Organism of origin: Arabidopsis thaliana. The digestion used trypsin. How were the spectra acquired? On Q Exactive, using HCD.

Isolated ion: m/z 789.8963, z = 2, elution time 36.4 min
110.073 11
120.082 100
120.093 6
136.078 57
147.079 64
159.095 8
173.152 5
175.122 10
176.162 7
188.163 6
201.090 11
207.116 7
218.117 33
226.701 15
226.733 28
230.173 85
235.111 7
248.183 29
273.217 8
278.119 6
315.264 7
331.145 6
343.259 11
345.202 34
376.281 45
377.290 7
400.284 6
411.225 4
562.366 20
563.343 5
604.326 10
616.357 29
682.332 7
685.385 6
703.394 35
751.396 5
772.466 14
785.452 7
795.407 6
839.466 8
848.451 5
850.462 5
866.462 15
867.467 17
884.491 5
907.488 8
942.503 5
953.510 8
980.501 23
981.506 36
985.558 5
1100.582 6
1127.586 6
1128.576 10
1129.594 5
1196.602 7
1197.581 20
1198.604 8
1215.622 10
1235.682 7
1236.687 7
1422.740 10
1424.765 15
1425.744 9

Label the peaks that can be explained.
147.079 (y1), 218.117 (y2), 343.259 (b1), 400.284 (b2), 616.357 (b4), 703.394 (b5), 866.462 (b6), 980.501 (b7), 1127.586 (b8), 201.090 (y2-NH3), 685.385 (b5-H2O), 848.451 (b6-H2O), 1196.602 (b9-H2O), 1197.581 (b9-NH3), 315.264 (a1), 207.116 (int FS-CO), 235.111 (int FS), 278.119 (int YN), 120.082 (Imm-F), 136.078 (Imm-Y), 230.173 (intact tag), 1198.604 (b9-NH3 iso1)

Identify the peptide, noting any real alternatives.
(tmt)-LGTDSYNFSFAQ, secure

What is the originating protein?
Calcium sensing receptor, chloroplastic (CAS, Q9FN48), residues 348 to 359; number of other genes with the same peptide: 2.

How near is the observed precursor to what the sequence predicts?
Error +13.7 ppm vs. calculated m/z 789.8855.

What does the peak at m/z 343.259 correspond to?
m/z 343.259 represents b1, namely the first residue (L), charge 1+.